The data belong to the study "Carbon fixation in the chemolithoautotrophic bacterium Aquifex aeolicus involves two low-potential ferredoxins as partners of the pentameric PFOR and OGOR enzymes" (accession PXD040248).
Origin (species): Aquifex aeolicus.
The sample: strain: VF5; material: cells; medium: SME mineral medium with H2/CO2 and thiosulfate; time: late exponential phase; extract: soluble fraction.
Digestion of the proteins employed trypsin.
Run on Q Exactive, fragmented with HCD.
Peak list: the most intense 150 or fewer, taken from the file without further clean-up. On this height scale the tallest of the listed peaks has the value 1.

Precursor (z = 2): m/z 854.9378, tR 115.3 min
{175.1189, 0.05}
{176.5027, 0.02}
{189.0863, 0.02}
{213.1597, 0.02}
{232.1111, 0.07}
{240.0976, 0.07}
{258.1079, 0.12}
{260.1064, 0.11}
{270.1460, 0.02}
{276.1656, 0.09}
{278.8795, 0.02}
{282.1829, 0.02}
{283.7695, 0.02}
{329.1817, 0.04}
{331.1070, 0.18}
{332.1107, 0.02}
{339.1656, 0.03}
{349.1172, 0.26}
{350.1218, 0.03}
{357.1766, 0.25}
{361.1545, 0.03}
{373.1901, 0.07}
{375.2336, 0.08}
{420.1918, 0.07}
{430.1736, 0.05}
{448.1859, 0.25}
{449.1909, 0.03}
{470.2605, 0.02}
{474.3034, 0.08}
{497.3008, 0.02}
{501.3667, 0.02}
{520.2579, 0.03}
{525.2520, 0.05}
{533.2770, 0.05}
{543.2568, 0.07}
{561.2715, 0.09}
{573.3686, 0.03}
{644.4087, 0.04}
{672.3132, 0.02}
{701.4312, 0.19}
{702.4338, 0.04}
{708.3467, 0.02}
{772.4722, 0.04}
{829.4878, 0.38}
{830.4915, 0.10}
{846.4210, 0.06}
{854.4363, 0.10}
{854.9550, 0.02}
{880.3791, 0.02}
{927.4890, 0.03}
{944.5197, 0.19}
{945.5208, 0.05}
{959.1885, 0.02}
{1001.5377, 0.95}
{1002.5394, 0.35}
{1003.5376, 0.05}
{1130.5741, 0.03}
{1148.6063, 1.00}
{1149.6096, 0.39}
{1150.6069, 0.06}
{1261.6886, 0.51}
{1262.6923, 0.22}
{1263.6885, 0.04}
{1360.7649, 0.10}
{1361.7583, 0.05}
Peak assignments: 175.1189 = y1 | 189.0863 = b2 | 213.1597 = internal VL | 232.1111 = internal C(+57.02)V-CO | 260.1064 = internal C(+57.02)V | 276.1656 = y2 | 331.1070 = b3-H2O | 332.1107 = b3-H2O M+1 | 349.1172 = b3 | 350.1218 = b3 M+1 | 361.1545 = internal TC(+57.02)V | 373.1901 = internal C(+57.02)VL | 375.2336 = y3 | 420.1918 = a4 | 430.1736 = b4-H2O | 448.1859 = b4 | 449.1909 = b4 M+1 | 474.3034 = y4 | 520.2579 = internal C(+57.02)VLF | 533.2770 = a5 | 543.2568 = b5-H2O | 561.2715 = b5 | 573.3686 = y5 | 644.4087 = y6 | 701.4312 = y7 | 702.4338 = y7 M+1 | 708.3467 = b6 | 772.4722 = y8 | 829.4878 = y9 | 830.4915 = y9 M+1 | 846.4210 = precursor-NH3++ | 880.3791 = b8 | 927.4890 = y10-NH3 | 944.5197 = y10 | 945.5208 = y10 M+1 | 1001.5377 = y11 | 1002.5394 = y11 M+1 | 1003.5376 = y11 M+2 | 1148.6063 = y12 | 1149.6096 = y12 M+1 | 1150.6069 = y12 M+2 | 1261.6886 = y13 | 1262.6923 = y13 M+1 | 1263.6885 = y13 M+2 | 1360.7649 = y14 | 1361.7583 = y14 M+1
Possible sequences:
- STC(+57.02)VLFGDGAGAVVVTR 0.99
Formula: C73H121N21O24S; Calculated mass: 1707.8614 Da; Precursor error: -0.2 ppm; Matched intensity: 88%; Backbone bonds with an ion: 15 of 16; Protein match: Beta-ketoacyl-[acyl-carrier-protein] synthase III (fabH, O67185); Location: 151-167; Protein's organism: Aquifex aeolicus; Order taken from the database: S1-T2